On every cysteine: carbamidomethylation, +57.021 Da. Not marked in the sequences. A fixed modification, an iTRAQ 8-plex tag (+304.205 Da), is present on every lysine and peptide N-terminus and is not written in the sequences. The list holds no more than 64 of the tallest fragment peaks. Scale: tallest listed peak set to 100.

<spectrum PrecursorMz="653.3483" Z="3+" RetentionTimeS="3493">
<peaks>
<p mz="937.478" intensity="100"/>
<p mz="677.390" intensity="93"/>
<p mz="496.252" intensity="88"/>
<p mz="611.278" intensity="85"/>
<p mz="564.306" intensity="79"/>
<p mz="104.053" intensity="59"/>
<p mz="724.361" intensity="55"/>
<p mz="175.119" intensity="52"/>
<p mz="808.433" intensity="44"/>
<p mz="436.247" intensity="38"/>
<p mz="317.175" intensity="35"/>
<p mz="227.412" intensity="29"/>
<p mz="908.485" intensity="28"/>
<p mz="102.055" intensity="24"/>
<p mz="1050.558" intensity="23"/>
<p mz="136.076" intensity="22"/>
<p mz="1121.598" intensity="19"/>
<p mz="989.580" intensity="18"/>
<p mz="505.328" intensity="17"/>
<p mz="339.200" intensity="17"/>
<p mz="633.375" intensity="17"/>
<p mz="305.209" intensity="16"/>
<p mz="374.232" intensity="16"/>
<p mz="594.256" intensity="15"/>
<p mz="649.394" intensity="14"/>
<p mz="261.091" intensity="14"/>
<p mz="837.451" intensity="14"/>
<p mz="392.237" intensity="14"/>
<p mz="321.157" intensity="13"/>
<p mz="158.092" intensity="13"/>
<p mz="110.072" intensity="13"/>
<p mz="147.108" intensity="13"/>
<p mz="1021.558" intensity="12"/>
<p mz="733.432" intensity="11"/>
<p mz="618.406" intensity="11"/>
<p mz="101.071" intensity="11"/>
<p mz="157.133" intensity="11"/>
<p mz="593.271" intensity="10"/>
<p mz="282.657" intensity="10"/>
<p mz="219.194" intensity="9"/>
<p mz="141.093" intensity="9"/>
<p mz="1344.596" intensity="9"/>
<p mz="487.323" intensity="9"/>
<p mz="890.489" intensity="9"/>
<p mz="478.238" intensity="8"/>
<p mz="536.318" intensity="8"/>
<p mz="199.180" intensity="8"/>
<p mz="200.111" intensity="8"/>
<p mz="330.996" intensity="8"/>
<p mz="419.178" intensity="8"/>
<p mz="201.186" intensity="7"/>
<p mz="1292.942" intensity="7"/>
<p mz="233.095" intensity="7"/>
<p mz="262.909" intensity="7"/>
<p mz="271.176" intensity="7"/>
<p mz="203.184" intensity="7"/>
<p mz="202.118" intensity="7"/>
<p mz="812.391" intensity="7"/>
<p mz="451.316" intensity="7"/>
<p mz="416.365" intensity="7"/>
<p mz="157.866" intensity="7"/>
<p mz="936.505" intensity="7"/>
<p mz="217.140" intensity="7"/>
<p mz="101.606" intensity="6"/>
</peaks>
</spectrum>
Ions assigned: 175.119 [y1], 496.252 [y4], 611.278 [y5], 724.361 [y6], 837.451 [y7], 908.485 [y8], 1021.558 [y9], 436.247 [b1], 564.306 [b2], 677.390 [b3], 808.433 [b4], 937.478 [b5], 1050.558 [b6], 1121.598 [b7], 158.092 [y1-NH3], 321.157 [y2-NH3], 478.238 [y4-H2O], 593.271 [y5-H2O], 594.256 [y5-NH3], 536.318 [a2], 649.394 [a3], 233.095 [int(ME-CO)], 261.091 [int(ME)], 101.071 [imm(Q)], 102.055 [imm(E)], 104.053 [imm(M)], 136.076 [imm(Y)]
First choice: MQLMELAILN(deam)GTYR
Chance of being right: 99%
Mods: deamidation on N10 | Precursor mass error: -4.5 ppm | Bonds covered: 11 of 13 | Neutral mass: 1957.023 Da | Residues the ladder does not order: G11-Y13

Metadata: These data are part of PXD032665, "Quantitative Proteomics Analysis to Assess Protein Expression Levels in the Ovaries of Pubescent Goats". Sample organism: Capra hircus. Sample details: strain: Anhui white goat; material: ovary; itraq mix: prepubertal and pubertal ovaries. The protein sample was treated with trypsin for digestion. Acquisition was done on Q Exactive HF.